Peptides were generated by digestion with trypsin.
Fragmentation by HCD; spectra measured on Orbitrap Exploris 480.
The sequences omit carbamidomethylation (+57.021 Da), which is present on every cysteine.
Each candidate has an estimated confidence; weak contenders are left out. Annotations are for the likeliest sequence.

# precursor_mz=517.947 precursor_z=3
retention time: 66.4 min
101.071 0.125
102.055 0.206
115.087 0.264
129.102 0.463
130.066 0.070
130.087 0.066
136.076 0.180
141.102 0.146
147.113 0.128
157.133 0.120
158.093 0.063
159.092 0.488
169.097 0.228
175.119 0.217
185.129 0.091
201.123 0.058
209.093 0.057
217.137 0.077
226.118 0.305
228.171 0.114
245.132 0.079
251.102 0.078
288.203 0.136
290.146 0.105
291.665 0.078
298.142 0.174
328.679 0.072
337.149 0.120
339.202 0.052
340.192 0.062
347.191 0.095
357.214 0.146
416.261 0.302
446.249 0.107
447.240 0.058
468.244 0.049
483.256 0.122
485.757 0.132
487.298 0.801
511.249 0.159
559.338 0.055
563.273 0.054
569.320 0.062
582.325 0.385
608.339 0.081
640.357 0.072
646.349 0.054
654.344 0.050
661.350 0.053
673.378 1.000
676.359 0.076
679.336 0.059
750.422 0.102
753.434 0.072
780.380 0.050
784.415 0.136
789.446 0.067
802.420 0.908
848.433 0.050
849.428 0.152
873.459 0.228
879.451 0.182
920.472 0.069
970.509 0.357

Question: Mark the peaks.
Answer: 175.12 y1 +R, 288.20 y2 +L, 416.26 y3 +Q, 487.30 y4 +A, 673.38 y5 +W, 802.42 y6 +E, 873.46 y7 +A, 970.51 y8 +P, 485.76 y8(2+), 228.17 b2 +VK, 357.21 b3 +E, 582.33 b5 +PQ, 291.67 b5(2+), 340.19 b6(2+) +P, 879.45 b8 +AE, 158.09 y1-NH3, 328.68 y5-NH3(2+), 784.42 y6-H2O, 339.20 b3-H2O, 141.10 internal-PA-CO, 169.10 internal-PA, 226.12 internal-PQ, 298.14 internal-PAE, 483.26 internal-KEPQ, 101.07 immonium Q, 102.06 immonium E, 159.09 immonium W

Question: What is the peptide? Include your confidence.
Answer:
1) VKEPQPAEWAQLR: 0.99

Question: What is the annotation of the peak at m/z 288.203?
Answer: m/z 288.203 = y2; the last 2 residues (LR), charge 1+.

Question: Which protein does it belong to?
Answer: Alanine dehydrogenase (aldA, Q1MHV1, Rhizobium johnstonii), residues 74 to 86 (other genes whose proteins hold it: 5).

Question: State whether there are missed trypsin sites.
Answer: Yes; the enzyme missed 1, after K2.